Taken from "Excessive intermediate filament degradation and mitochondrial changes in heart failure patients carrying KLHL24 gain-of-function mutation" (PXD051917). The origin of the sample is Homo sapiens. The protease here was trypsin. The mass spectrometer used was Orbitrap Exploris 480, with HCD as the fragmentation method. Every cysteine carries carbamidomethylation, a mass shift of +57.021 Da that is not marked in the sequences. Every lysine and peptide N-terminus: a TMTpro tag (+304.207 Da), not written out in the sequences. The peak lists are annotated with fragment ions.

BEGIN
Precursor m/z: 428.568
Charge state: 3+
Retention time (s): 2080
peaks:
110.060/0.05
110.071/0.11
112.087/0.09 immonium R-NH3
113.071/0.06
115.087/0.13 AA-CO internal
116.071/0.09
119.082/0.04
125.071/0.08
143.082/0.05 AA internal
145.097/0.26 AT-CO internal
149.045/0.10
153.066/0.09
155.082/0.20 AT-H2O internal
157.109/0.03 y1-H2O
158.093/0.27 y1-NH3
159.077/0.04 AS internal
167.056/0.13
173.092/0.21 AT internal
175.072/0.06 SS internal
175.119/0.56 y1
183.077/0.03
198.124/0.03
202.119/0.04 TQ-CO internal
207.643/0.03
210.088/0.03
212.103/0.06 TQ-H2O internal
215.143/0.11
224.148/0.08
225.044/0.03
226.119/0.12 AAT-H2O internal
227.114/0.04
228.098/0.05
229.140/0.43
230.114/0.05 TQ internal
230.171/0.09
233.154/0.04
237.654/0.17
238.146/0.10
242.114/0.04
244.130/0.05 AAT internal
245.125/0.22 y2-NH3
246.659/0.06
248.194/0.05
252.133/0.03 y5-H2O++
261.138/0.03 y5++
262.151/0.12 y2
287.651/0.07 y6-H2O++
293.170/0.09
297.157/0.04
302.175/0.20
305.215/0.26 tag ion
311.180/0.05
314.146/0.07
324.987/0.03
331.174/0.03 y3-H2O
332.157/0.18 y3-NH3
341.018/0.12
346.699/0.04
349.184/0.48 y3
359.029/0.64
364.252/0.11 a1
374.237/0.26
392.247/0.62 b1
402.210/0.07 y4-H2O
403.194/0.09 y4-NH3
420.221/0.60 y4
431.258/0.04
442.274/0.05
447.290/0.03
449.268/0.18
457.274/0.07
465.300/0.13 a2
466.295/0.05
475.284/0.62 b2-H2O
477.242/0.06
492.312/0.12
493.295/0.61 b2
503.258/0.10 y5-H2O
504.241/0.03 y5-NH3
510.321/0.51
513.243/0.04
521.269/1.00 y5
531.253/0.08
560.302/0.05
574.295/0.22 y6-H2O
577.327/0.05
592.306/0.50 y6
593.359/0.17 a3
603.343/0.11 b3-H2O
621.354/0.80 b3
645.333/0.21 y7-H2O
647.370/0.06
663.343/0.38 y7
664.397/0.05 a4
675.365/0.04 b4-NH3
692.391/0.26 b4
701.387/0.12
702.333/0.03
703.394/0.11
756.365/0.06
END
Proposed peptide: STQAATASSR [almost certain]
PTMs: only the fixed ones
Monoisotopic mass: 1282.6802 Da
Cleavages seen: 9 of 9
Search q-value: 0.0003
Protein match: Glycine amidinotransferase, mitochondrial (GATM, P50440)
Position in protein: 38-47
Species: Homo sapiens
Neutral mass: 1282.682 Da
Order not fixed by the main ion series: none